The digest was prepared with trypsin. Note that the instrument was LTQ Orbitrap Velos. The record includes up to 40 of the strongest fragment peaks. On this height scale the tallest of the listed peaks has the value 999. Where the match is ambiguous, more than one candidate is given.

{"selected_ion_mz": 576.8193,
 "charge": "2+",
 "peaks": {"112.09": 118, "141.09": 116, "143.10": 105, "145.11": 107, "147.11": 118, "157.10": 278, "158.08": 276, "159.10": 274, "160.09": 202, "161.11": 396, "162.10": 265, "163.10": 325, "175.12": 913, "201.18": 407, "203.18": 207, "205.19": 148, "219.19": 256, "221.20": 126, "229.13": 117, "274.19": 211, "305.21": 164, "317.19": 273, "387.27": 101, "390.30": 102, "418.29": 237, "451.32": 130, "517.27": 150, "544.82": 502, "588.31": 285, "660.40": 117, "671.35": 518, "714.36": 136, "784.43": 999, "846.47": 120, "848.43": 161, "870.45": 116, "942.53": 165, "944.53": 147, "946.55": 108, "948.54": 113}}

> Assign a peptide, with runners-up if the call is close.
[+304.2054]-LM[+15.9949]AAEAAR
Reliability: 99%

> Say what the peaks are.
112.09 Imm-R-NH3 | 175.12 y1 | 229.13 y2-NH3 | 317.19 y3 | 390.30 a1 | 418.29 b1 | 517.27 y5 | 544.82 parent-CH4SO(2+) | 588.31 y6 | 671.35 y7-CH4SO

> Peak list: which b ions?
b1.